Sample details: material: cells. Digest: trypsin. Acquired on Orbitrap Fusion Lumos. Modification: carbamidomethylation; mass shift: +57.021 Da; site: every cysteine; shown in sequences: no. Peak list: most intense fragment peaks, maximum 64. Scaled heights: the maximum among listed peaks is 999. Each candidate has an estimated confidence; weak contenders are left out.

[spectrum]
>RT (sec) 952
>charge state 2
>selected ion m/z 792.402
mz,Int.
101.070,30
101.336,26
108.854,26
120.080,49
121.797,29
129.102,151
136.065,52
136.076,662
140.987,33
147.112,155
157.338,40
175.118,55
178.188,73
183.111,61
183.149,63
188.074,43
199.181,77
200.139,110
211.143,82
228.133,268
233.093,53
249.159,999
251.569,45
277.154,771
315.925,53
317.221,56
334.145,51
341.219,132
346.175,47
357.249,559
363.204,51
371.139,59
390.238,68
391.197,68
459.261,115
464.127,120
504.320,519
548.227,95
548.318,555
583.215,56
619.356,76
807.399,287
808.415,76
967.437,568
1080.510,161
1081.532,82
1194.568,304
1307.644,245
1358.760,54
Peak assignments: 147.112 -> y1 +K; 357.249 -> y3 +PI; 504.320 -> y4 +F; 619.356 -> y5 +D; 807.399 -> y7 +GM; 967.437 -> y8 +C; 1080.510 -> y9 +L; 1194.568 -> y10 +N; 1307.644 -> y11 +I; 277.154 -> b2 +YL; 390.238 -> b3 +I; 129.102 -> y1-H2O; 249.159 -> a2; 183.149 -> internal PI-CO; 200.139 -> internal IN-CO; 211.143 -> internal PI; 228.133 -> internal IN; 341.219 -> internal LIN; 464.127 -> internal CGMD; 120.080 -> immonium F; 136.076 -> immonium Y
Likeliest peptide: YLINLCGMDFPIK (prob. 99%)
PTMs: only the fixed ones
Chemical formula: C73H114N16O19S2
Calculated mass: 1582.7888 Da
Matched intensity: 76%
Backbone bonds with an ion: 9 of 12
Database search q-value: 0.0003